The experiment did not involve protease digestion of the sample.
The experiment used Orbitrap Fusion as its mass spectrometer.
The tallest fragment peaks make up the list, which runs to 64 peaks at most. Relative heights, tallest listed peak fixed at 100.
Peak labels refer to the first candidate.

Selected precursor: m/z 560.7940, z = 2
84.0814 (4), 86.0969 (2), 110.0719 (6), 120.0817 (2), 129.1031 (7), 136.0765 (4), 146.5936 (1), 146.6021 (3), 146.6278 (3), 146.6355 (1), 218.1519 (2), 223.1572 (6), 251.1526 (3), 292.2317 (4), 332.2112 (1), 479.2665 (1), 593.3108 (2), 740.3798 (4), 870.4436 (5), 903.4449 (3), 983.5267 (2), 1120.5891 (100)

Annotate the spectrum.
218.1519,y2 +KA
870.4436,y7
983.5267,y8 +I
251.1526,b2 +HI
479.2665,b4 +VE
593.3108,b5 +N
740.3798,b6 +F
903.4449,b7 +Y
332.2112,b3-H2O
223.1572,a2
1120.5891,prec
84.0814,Imm-K-NH3
86.0969,Imm-L/I
110.0719,Imm-H
120.0817,Imm-F
136.0765,Imm-Y

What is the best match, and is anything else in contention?
#1 HIVENFYKA	0.99

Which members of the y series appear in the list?
y2, y7 and y8.